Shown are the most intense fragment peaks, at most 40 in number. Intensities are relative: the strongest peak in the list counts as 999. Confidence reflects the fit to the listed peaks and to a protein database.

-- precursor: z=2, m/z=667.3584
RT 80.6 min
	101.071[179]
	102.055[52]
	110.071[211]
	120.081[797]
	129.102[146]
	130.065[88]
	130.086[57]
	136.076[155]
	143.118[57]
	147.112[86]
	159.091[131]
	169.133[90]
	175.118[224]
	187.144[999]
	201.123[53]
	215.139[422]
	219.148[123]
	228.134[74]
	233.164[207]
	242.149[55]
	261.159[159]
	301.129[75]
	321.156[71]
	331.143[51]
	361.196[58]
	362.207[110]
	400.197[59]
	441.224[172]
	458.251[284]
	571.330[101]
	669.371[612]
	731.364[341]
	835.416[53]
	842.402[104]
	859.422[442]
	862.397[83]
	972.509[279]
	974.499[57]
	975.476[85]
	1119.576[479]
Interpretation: TIFLQC(cam)LPWR
Confidence: firm, 99%
Could also be: none close
Modified residues: carbamidomethylation on C6
Elemental formula: C63H96N16O14S
Calculated mass: 1332.7013 Da
Error: +0.7 ppm
Observed mass: 1332.702 Da
Residues whose order the peaks leave open: T1-I2
Annotation:
y_1: 175.118
y_2: 361.196
y_3: 458.251
y_4: 571.330
y_5: 731.364
y_6: 859.422
y_7: 972.509
y_8: 1119.576
b_2: 215.139
b_3: 362.207
y_3-NH3: 441.224
y_6-NH3: 842.402
a_2: 187.144
int IF-CO: 233.164
int LQ: 242.149
int IF: 261.159
Imm-Q: 101.071
Imm-F: 120.081
Imm-W: 159.091

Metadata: Sample origin: Ovis aries. Sample details: strain: hair sheep. Proteolysis was carried out with trypsin. The instrument in this experiment was Q Exactive Plus.